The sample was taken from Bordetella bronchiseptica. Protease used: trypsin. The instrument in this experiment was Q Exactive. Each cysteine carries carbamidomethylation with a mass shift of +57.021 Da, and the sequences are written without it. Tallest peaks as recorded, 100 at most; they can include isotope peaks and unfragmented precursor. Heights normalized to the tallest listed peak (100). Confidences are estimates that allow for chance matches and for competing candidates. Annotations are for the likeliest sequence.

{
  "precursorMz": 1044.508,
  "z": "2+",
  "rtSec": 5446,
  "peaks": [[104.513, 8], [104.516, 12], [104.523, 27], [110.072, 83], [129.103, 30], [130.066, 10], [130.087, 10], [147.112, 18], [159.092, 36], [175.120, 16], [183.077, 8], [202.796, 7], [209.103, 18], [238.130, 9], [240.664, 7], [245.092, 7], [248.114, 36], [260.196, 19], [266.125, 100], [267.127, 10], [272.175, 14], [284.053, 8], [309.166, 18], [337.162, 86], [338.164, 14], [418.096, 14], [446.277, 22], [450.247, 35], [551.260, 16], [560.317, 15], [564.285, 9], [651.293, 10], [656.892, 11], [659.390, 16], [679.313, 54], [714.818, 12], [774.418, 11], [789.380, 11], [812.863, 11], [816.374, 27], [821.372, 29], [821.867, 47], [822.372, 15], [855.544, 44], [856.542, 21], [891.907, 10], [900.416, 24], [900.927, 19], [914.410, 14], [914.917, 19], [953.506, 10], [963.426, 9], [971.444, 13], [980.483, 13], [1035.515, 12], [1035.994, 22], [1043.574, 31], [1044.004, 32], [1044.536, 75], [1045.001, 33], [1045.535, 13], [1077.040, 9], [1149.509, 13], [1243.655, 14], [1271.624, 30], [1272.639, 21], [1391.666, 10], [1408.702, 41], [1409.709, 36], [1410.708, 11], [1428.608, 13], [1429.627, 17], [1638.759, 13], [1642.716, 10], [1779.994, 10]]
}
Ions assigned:
y1	147.112
y2	260.196
y3	446.277
y4	560.317
y5	659.390
y6	774.418
y10	1271.624
y11	1408.702
b3	266.125
b4	337.162
b5	450.247
b6	564.285
b7	679.313
b8	816.374
b13	1428.608
b13^2+	714.818
b15^2+	821.372
b16^2+	914.410
y1-H2O	129.103
y1-NH3	130.087
y11-NH3	1391.666
b3-H2O	248.114
b15-NH3^2+	812.863
a3	238.130
a4	309.166
precursor^2+	1044.004
internal AH	209.103
imm(H)	110.072
imm(W)	159.092
b3 iso1	267.127
b4 iso1	338.164
b15^2+ iso1	821.867
b15^2+ iso2	822.372
b16^2+ iso1	914.917
y11 iso1	1409.709
y11 iso2	1410.708
Sequence: GAHALNDHPERDDVNWLK picked at isotope +1, 90%
Modifications: none; Theoretical neutral mass: 2085.9980 Da; Bond coverage: 12 of 17; Measured neutral mass: 2087.001 Da (M+1 peak)